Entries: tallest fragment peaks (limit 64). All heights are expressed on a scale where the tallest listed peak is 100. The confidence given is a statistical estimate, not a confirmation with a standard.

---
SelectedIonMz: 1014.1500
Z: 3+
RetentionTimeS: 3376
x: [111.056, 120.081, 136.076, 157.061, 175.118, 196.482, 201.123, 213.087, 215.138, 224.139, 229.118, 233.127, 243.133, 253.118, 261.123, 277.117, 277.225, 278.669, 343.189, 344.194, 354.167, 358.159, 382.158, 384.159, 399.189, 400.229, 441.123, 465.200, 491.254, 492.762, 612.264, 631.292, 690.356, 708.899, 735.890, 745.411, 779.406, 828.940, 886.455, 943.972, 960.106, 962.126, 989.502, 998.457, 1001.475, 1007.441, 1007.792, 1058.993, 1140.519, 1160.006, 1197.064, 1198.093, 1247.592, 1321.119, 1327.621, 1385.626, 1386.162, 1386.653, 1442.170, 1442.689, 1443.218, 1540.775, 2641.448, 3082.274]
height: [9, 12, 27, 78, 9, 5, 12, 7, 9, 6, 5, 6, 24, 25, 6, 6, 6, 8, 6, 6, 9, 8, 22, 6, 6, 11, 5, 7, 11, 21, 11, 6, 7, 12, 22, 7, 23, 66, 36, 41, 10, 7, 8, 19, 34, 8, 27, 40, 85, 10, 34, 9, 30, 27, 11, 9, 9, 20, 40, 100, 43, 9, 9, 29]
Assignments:
- 175.118: y(1)+ +R
- 400.229: y(3)+ +PQ
- 278.669: y(4)++ +R
- 343.189: y(5)++ +E
- 492.762: y(8)++ +GLE
- 735.890: y(12)++
- 779.406: y(13)++ +S
- 828.940: y(14)++ +V
- 886.455: y(15)++ +D
- 943.972: y(16)++ +D
- 1001.475: y(17)++ +D
- 1058.993: y(18)++ +D
- 1140.519: y(19)++ +Y
- 1197.064: y(20)++ +I
- 1247.592: y(21)++ +T
- 1385.626: y(23)++ +EF
- 1442.170: y(24)++ +L
- 1321.119: b(22)++
- 1540.775: y(13)-NH3+
- 253.118: b(2)-H2O+
- 382.158: b(3)-H2O+
- 243.133: a(2)+
- 215.138: TI internal
- 277.117: EF internal
- 399.189: DVSP internal
- 120.081: imm F
- 136.076: imm Y
Sequences that fit:
#1 [Acetyl]-DLEFTIYDDDDVSPFLEGLEERPQR: 0.90
Chemical formula: C134H198N32O49 | Calculated monoisotopic mass: 3039.3985 Da | Precursor mass error: +9.7 ppm | Intensity explained: 55% | Bond coverage: 17 of 24 | Protein: Proteasome subunit alpha type-1 (PSMA1, P25786) | Organism: Homo sapiens | Residues the ladder does not order: E3-F4, P14-E17, G18-E20, P23-Q24

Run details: The sample was obtained from Homo sapiens. Enzymatic digestion was performed using trypsin. Fragmented using HCD.